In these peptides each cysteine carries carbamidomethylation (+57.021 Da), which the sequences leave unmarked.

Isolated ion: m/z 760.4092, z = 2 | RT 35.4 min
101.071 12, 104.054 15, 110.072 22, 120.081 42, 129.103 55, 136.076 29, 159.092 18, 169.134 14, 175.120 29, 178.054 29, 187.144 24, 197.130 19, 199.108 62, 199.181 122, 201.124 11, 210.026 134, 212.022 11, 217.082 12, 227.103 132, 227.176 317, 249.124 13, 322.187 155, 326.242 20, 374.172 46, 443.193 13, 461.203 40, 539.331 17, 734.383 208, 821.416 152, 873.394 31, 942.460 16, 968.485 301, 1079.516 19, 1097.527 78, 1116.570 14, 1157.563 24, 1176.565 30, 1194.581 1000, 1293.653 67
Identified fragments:
175.120 y1
322.187 y2
734.383 y6
821.416 y7
968.485 y8
1097.527 y9
1194.581 y10
1293.653 y11
227.176 b2
326.242 b3
1079.516 y9-H2O
1176.565 y10-H2O
199.181 a2
169.134 int(VP-CO)
197.130 int(VP)
199.108 int(PE-CO)
201.124 int(VT)
217.082 int(TD)
227.103 int(PE)
374.172 int(PEF)
461.203 int(PEFS)
120.081 immonium F
Plausible peptides:
- LLVPEFSPVTDFR [near certain]
Monoisotopic mass: 1518.8082 Da | Mass error: -2.9 ppm | Explained intensity: 86% | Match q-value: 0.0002 | From protein: Zinc finger domain containing protein (ACA1_360050, L8HCR8) | Protein positions: 96-108 | Protein's organism: Acanthamoeba castellanii | Stretches of unproven order: P8-D11

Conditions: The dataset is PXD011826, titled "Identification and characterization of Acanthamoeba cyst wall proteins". Sample from Acanthamoeba castellanii str. Neff. The sample: strain: Neff; material: purified mature cyst walls. Protease used: trypsin.